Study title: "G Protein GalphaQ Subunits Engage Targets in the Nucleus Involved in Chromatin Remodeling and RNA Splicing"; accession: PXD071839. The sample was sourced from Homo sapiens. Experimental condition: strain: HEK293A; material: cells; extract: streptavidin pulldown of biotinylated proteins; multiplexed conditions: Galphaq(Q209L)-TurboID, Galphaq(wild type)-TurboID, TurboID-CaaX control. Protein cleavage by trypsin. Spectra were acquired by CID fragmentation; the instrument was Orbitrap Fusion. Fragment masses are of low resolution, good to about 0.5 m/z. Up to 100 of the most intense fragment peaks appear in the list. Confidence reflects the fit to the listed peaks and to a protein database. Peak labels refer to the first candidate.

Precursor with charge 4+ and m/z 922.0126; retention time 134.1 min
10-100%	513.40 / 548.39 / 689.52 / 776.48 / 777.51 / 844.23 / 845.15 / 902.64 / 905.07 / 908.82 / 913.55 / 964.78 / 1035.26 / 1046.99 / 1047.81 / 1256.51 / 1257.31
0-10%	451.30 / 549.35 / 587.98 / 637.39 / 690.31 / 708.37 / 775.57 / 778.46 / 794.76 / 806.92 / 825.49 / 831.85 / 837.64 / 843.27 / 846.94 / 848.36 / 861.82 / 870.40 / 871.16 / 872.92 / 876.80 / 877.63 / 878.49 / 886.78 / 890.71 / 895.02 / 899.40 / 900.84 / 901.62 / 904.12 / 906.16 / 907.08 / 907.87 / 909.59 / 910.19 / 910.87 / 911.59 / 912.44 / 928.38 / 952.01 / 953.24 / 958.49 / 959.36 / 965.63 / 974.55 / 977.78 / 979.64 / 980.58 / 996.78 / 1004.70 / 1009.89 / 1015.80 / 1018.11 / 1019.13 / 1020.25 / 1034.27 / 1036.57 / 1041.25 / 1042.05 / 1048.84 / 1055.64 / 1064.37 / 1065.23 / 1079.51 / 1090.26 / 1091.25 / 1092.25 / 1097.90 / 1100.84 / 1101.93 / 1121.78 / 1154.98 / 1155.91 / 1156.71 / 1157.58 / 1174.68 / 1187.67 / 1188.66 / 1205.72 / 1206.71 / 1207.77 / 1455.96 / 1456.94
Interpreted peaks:
b(13) 2+	844.23
y(4)	776.48
y(2)	548.39
y(4) M+1	777.51
b(21) 2+	1256.51
b(10) 2+	689.52
b(6) 2+	513.40
y(6)	964.78
b(12) 2+	794.76
b(17) 2+	1034.27
y(5)	877.63
y(6) M+1	965.63
y(2) M+1	549.35
y(8)-H2O	1156.71
y(5) M+1	878.49
y(1)	451.30
b(5)	911.59
y(8)	1174.68
y(8)-H2O M+1	1157.58
Candidates: {"[TMTpro]-RPQQPNPPSAPLVPGLLDQSNPLSTPMPK[TMTpro]": "98%"}
PTMs: a TMTpro tag on the N-terminus and a TMTpro tag on K29
Molecular formula: C152[13C]14H272N40[15N]4O47S
Monoisotopic mass: 3684.0318 Da
Error: -2.9 ppm
Taxon: Homo sapiens
Order not fixed by the main ion series: R1-P5, P7-A10, P11-L12, P14-L17, D18-N21, P22-L23, P26-M27